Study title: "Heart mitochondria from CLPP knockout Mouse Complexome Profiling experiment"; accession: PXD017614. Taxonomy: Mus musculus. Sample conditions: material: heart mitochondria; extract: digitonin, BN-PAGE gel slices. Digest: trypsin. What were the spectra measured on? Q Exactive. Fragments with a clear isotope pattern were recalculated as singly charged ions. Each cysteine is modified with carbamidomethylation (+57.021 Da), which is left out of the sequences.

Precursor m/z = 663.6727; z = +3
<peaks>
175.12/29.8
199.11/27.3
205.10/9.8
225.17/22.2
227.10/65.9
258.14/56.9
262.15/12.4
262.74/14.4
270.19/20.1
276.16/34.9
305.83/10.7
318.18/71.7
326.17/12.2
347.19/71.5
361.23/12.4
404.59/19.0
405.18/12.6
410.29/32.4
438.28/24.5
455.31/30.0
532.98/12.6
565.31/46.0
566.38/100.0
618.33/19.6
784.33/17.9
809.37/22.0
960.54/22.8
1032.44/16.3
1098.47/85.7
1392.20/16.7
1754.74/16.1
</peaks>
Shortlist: {"(+42.01)-PSVPEGGGYEITDKRVSR": 0.90}
PTMs: acetylation on the N-terminus
Formula: C85H137N25O30
Monoisotopic mass: 1987.9963 Da
Explained intensity: 15%
Bonds covered: 4 of 17
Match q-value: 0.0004
Organism: Mus musculus
Observed mass: 1987.996 Da
Residues whose order the peaks leave open: P1-S2, P4-V16
Fragment annotation:
y1 175.12
a2 199.11
b2 227.10
y2 262.15
b3 326.17